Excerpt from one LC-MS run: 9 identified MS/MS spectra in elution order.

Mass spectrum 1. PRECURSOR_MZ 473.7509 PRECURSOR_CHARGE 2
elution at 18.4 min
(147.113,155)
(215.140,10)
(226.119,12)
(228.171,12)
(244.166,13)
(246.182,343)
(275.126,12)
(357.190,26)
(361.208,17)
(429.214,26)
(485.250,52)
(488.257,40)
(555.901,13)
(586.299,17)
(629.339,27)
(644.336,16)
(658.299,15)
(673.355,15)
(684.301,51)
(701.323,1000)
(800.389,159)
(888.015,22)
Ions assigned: 701.32 b6, 246.18 y2, 800.39 b7, 147.11 y1, 485.25 b4, 684.30 b6-NH3, 357.19 b3, 586.30 b5, 361.21 y3, 228.17 y2-H2O
Matches: {"RAEQTDVK": 0.99}

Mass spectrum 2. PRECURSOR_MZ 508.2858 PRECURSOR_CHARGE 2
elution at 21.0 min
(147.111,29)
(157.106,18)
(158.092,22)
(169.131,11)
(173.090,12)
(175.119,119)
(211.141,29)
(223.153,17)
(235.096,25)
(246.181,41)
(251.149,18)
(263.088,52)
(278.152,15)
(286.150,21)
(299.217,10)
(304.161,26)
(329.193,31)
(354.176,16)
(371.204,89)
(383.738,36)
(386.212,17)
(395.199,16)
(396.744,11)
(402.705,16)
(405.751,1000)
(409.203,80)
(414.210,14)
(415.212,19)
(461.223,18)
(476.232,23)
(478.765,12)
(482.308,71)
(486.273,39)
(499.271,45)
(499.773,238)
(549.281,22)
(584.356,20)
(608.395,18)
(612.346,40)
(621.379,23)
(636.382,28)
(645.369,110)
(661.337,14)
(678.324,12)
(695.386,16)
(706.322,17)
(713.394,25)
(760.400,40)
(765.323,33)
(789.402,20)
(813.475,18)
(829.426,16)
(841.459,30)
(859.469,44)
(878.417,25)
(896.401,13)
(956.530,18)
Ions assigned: 499.77 prec-NH3 2+, 175.12 y1, 645.37 y5, 371.20 b3, 859.47 y7, 760.40 y6, 612.35 b5, 841.46 b7, 713.39 b6, 158.09 y1-NH3, 286.15 y2-NH3, 584.36 a5, 386.21 y3-H2O, 695.39 b6-H2O, 354.18 b3-NH3
Matches: {"RVDQITQR": 0.99}

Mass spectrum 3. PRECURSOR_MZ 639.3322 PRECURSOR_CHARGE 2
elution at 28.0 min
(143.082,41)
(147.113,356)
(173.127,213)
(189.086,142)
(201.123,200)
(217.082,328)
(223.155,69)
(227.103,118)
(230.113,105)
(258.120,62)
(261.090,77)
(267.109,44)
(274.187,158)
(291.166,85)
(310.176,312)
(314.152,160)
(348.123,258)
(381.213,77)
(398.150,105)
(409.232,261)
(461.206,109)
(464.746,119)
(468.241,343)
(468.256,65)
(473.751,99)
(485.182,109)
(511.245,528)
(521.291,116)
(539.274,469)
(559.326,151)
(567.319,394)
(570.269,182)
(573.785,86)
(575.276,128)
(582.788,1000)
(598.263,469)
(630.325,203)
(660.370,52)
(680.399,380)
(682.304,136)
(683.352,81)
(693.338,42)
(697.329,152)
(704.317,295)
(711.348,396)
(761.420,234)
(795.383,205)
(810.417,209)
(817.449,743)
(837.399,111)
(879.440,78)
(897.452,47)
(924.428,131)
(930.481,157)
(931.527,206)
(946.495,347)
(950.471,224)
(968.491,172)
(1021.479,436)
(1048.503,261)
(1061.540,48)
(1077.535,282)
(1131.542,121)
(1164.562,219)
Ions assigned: 582.79 y10 2+, 817.45 y7, 598.26 b5, 539.27 y9 2+, 711.35 b6, 567.32 y5, 680.40 y6, 147.11 y1, 946.50 y8, 468.24 y4, 310.18 y2, 1077.54 y9, 409.23 y7 2+, 348.12 SME internal, 950.47 b9-H2O, 1164.56 y10, 173.13 a2, 810.42 b7, 630.33 prec-H2O 2+, 201.12 b2, 570.27 a5, 968.49 b9, 314.15 b3-H2O, 1131.54 b10, 464.75 y8-H2O 2+, 485.18 SMEH internal, 461.21 b4, 398.15 MEH internal, 473.75 y8 2+, 573.79 y10-H2O 2+, 683.35 a6, 879.44 b8-H2O, 261.09 ME internal, 381.21 y3, 897.45 b8, 267.11 EH internal, 693.34 b6-H2O
Matches: {"LSMEHIVSAYK": 0.99}

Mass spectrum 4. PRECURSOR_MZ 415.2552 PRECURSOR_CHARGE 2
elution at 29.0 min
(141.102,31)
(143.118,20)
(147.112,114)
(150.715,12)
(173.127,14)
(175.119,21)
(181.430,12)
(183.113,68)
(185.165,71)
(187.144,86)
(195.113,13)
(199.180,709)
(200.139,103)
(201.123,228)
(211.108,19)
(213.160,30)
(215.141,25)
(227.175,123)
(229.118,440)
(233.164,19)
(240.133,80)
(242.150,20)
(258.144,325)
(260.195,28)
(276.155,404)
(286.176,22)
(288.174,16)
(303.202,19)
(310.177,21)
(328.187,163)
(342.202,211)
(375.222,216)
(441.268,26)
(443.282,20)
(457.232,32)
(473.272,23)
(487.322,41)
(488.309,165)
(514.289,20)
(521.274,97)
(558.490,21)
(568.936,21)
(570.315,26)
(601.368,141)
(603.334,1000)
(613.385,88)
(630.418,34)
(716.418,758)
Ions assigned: 603.33 y5, 716.42 y6, 199.18 a2, 229.12 LD internal, 276.16 y2, 258.14 y2-H2O, 201.12 LD-CO internal, 375.22 y3, 342.20 b3, 488.31 y4, 328.19 DLV internal, 227.18 b2, 147.11 y1, 185.17 LV-CO internal, 457.23 DLVE internal, 213.16 LV internal, 441.27 LDLV internal
Matches: {"LLDLVEK": 0.99}

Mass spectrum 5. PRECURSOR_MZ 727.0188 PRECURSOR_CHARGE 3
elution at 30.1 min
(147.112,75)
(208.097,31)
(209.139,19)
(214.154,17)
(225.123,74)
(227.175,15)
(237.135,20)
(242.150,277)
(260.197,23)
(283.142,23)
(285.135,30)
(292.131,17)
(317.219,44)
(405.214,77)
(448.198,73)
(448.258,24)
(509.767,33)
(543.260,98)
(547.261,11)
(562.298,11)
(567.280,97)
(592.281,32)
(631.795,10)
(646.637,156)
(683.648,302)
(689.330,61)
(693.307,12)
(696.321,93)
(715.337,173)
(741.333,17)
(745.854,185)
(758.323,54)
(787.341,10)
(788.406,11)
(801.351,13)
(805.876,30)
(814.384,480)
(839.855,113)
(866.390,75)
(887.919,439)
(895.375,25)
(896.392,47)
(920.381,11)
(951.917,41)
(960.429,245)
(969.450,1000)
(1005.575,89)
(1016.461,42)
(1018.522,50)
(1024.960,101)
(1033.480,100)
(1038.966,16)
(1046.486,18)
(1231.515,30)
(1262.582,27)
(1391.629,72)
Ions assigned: 969.45 y15 2+, 814.38 y13 2+, 887.92 y14 2+, 242.15 b2, 960.43 b15 2+, 745.85 y12 2+, 646.64 y15 3+, 1024.96 y16-NH3 2+, 1033.48 y16 2+, 567.28 y9 2+, 696.32 y11 2+, 405.21 b3, 147.11 y1, 866.39 b13 2+, 225.12 b2-NH3, 448.20 YFH internal, 1391.63 y11, 689.33 b5, 1018.52 y8, 317.22 y3, 951.92 b15-NH3 2+, 509.77 y8 2+, 592.28 y14 3+, 285.14 FH internal, 805.88 y13-NH3 2+, 1262.58 y10, 448.26 y4, 260.20 y2, 237.14 HV internal, 209.14 HV-CO internal, 1046.49 b8, 292.13 QY internal, 214.15 a2, 547.26 YFHV internal, 562.30 y5, 788.41 b6, 631.80 y10 2+
Matches: {"LQYFHVEEDRNWNMGIK": 0.99}

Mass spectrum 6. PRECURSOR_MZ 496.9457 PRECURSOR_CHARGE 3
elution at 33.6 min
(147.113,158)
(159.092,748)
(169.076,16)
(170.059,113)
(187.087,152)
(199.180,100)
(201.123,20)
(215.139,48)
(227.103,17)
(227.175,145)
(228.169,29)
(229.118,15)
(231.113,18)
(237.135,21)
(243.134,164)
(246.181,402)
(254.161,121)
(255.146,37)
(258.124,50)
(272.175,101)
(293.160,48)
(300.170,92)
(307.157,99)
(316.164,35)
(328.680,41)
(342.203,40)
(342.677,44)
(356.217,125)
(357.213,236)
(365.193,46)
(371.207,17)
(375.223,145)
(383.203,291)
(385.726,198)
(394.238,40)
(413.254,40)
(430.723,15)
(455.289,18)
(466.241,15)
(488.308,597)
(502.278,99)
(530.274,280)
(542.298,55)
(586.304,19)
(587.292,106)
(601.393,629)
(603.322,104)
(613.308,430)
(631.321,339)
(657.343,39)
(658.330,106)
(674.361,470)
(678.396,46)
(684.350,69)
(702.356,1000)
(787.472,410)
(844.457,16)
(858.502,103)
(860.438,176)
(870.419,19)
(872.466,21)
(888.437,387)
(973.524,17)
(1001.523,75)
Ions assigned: 702.36 b6, 159.09 imm. W, 601.39 y5, 488.31 y4, 674.36 a6, 613.31 b5-H2O, 787.47 y6, 246.18 y2, 888.44 b7, 631.32 b5, 383.20 b3, 530.27 b4, 357.21 y3-H2O, 385.73 y6-NH3 2+, 860.44 a7, 243.13 LE internal, 147.11 y1, 227.18 LL internal, 375.22 y3, 356.22 LLE internal, 254.16 b2, 603.32 a5, 858.50 y7, 272.18 WL-CO internal, 199.18 LL-CO internal, 502.28 a4, 307.16 b5-H2O 2+, 300.17 WL internal, 1001.52 b8, 684.35 b6-H2O, 542.30 WLLE internal, 258.12 AW internal, 215.14 LE-CO internal, 365.19 b3-H2O, 342.68 b6-H2O 2+, 342.20 LEV internal, 394.24 y6 2+, 413.25 WLL internal, 316.16 b5 2+, 228.17 y2-H2O, 237.14 b2-NH3, 201.12 EV-CO internal, 870.42 b7-H2O, 455.29 LLEV internal, 371.21 AWL internal, 973.52 a8, 227.10 PE internal, 229.12 EV internal
Matches: {"RPEFTAWLLEVK": 0.99}

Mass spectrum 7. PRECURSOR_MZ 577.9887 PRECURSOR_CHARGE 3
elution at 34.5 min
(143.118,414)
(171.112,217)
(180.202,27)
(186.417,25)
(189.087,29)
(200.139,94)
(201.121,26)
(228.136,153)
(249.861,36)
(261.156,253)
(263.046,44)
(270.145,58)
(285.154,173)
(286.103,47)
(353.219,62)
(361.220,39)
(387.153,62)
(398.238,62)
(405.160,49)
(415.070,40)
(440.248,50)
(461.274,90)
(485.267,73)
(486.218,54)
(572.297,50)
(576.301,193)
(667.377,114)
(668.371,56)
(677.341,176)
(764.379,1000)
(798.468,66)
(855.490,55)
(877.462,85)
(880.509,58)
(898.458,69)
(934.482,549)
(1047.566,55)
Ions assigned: 764.38 y7, 934.48 y9, 143.12 a2, 261.16 y2, 171.11 b2, 576.30 y5, 677.34 y6, 285.15 b3, 667.38 b7-H2O, 461.27 y4, 877.46 y8, 485.27 b5, 798.47 b8, 398.24 b4, 668.37 b7-NH3, 1047.57 y10, 855.49 b9, 572.30 b6, 405.16 STDT internal, 189.09 ST internal, 201.12 IS internal
Matches: {"AVNISSLLGISTDTVNK": 0.99}

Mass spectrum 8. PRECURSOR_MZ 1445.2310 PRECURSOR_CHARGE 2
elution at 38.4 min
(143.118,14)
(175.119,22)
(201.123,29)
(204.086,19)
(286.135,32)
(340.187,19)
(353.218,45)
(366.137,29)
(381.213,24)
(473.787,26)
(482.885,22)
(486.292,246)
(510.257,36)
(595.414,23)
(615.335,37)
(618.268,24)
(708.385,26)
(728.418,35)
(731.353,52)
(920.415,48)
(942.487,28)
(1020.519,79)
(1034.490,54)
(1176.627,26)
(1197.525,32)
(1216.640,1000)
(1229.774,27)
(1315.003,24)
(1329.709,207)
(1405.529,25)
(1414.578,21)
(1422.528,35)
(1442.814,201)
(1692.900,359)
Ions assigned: 1216.64 y10, 1692.90 y14, 486.29 y4, 1329.71 y11, 1442.81 y12, 1020.52 y8, 1034.49 b9, 615.34 y5, 510.26 b5-H2O, 728.42 y6, 286.14 b3, 201.12 a2, 381.21 b4-H2O, 340.19 IEP internal
Matches: {"EVGIEFMDLYSYLIPVYEIEPLEK": 0.90}

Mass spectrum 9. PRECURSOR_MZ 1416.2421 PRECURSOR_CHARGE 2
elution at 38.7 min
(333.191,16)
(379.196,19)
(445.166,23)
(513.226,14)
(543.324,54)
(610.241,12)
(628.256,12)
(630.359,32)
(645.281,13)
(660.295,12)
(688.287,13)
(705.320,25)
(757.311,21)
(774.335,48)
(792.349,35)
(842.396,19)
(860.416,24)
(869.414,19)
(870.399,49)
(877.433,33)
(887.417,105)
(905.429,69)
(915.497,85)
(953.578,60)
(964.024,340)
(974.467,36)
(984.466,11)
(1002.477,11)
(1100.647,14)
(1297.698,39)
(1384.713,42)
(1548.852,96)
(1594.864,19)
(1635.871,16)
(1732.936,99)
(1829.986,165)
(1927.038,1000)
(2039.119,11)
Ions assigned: 1927.04 y17, 964.02 y17 2+, 1829.99 y16, 887.42 b9-H2O, 1732.94 y15, 1548.85 y13, 915.50 y16 2+, 905.43 b9, 953.58 y8, 543.32 y4, 774.34 b8-H2O, 792.35 b8, 877.43 a9, 630.36 y5, 705.32 b7, 379.20 PPPS internal, 333.19 y2, 1635.87 y14, 1100.65 y9, 688.29 b7-NH3, 1002.48 b10, 984.47 b10-H2O
Matches: {"FLGGSNESLPPPSPGFFFPLLSPLWK": 0.90}

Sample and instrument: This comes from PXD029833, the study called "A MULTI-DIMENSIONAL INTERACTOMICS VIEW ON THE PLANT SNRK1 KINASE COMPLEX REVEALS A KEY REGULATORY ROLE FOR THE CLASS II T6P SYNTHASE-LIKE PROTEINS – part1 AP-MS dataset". Organism of origin: Arabidopsis thaliana. Digest: trypsin.